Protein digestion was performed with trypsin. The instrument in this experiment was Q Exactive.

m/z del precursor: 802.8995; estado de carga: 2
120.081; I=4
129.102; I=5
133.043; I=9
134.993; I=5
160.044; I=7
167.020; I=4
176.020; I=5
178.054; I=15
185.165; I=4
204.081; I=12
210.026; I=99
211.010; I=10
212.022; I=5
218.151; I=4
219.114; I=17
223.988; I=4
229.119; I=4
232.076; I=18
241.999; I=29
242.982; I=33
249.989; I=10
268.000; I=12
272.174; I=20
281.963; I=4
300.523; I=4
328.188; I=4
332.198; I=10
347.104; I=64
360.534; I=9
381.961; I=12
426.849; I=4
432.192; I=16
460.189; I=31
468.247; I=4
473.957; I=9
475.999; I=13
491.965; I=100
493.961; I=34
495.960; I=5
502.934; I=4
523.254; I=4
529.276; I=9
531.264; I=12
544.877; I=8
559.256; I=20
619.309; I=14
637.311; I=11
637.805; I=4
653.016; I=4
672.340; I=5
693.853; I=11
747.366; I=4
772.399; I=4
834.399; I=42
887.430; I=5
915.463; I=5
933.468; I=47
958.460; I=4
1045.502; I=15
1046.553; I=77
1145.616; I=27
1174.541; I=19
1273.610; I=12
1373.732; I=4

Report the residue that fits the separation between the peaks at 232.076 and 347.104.
Spacing 115.028 -> aspartate (D), residue mass 115.027.

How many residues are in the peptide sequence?
Residue count: 15.

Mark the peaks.
129.102: y1-H2O; 133.043: a1; 204.081: a2; 218.151: y2; 232.076: b2; 328.188: int(DLV); 347.104: b3; 432.192: a4; 460.189: b4; 531.264: a5; 559.256: b5; 619.309: y6; 672.340: b6; 747.366: y7; 834.399: y8; 915.463: y9-H2O; 933.468: y9; 1046.553: y10; 1145.616: y11; 1373.732: y13

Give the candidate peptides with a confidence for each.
{"C(+57.02)ADLVIVSQGSQEAK": "99%"}
Probable second peptide in the scan: FAIVESADKDAGEPR [z=2] - 219.114: b2; 272.174: y2; 332.198: b3; 529.276: y5; 772.399: y7; 887.430: y8; 958.460: y9; 1045.502: y10; 1174.541: y11; 1273.610: y12